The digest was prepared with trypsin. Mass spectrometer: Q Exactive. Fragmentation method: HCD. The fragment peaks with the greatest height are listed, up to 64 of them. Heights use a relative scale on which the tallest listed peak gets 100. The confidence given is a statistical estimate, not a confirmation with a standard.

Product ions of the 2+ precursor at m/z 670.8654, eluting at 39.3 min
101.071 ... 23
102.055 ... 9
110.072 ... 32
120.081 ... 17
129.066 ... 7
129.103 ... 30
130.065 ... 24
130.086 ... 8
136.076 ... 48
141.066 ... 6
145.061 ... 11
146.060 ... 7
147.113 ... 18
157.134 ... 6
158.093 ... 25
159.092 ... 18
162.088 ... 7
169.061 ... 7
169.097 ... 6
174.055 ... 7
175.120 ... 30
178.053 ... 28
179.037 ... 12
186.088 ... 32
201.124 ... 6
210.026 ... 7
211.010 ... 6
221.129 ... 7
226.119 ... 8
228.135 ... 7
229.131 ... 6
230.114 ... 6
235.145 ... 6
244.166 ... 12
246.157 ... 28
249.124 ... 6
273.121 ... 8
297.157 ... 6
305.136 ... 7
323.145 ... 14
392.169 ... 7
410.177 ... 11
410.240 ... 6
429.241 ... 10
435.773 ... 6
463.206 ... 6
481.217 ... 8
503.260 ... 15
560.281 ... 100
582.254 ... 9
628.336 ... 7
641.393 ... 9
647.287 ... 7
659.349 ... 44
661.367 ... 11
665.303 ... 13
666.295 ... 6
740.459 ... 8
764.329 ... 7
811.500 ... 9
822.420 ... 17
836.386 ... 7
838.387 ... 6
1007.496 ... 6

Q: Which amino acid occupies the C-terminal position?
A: Lysine, symbol K.

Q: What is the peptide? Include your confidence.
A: NADTQAVLVNAPK
Match probability: 99%
Also possible: none

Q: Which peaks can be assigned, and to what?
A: 101.071: immonium Q; 129.103: y1-H2O; 130.086: y1-NH3; 147.113: y1; 158.093: a2; 169.061: b2-NH3; 186.088: b2; 244.166: y2; 273.121: a3; 429.241: y4; 641.393: y6; 740.459: y7; 811.500: y8

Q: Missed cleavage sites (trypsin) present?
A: There are none.

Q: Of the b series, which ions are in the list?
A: b2.